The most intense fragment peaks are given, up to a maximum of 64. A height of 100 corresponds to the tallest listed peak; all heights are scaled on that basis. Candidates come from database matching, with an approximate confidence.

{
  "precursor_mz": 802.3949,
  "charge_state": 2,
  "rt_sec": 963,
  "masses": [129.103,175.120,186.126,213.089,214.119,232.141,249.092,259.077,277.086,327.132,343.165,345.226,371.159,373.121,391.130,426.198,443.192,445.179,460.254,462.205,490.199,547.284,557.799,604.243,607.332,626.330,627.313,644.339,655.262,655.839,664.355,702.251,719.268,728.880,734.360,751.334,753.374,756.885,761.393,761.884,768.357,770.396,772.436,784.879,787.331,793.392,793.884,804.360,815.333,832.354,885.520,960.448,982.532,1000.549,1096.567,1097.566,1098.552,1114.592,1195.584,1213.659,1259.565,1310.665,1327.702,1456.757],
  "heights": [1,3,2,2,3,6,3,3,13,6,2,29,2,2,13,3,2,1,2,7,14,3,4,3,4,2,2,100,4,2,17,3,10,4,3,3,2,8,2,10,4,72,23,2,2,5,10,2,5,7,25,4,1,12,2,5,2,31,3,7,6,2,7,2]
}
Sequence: M[+15.9949]ENVNDLKPSDIGR - very high, 99%
Molecular formula: C65H110N20O25S; Calculated monoisotopic mass: 1602.7672 Da; Backbone bonds with an ion: 13 of 13; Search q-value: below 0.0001; Protein match: 4Fe-4S ferredoxin-type, iron-sulphur binding domain protein (DEACI_2849, A0A8S0XC87); Location: 1-14; Residues the ladder does not order: none
Assignments: y1 (175.12) | y2 (232.14) | y3 (345.23) | y4 (460.25) | y5 (547.28) | y6 (644.34) | y7 (772.44) | y8 (885.52) | y9 (1000.55) | y10 (1114.59) | y10++ (557.80) | y11 (1213.66) | y11++ (607.33) | y12 (1327.70) | y12++ (664.36) | y13 (1456.76) | y13++ (728.88) | b2 (277.09) | b3 (391.13) | b4 (490.20) | b5 (604.24) | b6 (719.27) | b7 (832.35) | b8 (960.45) | b11 (1259.57) | y6-H2O (626.33) | y6-NH3 (627.31) | y9-H2O (982.53) | y10-NH3 (1097.57) | y12-NH3 (1310.67) | y12-NH3++ (655.84) | b2-CH4SO (213.09) | b2-H2O (259.08) | b3-CH4SO (327.13) | b3-H2O (373.12) | b4-CH4SO (426.20) | b7-CH4SO (768.36) | b7-NH3 (815.33) | a2 (249.09) | a4 (462.21) | a7 (804.36) | parent-CH4SO++ (770.40) | parent-H2O++ (793.39) | parent-NH3++ (793.88) | internal NV-CO (186.13) | internal NV (214.12) | internal ENV (343.17) | internal NVND (443.19)

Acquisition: The sample material stems from Acididesulfobacillus acetoxydans. Sample conditions: strain: DSM 29876; material: cells; medium: anoxic basal medium with glycerol and yeast extract; time: mid-exponential phase; treatment: sulfate as electron acceptor (20 mM sulfate). The protease used was trypsin. The measurements used Orbitrap Exploris 480 as the mass spectrometer and HCD for fragmentation.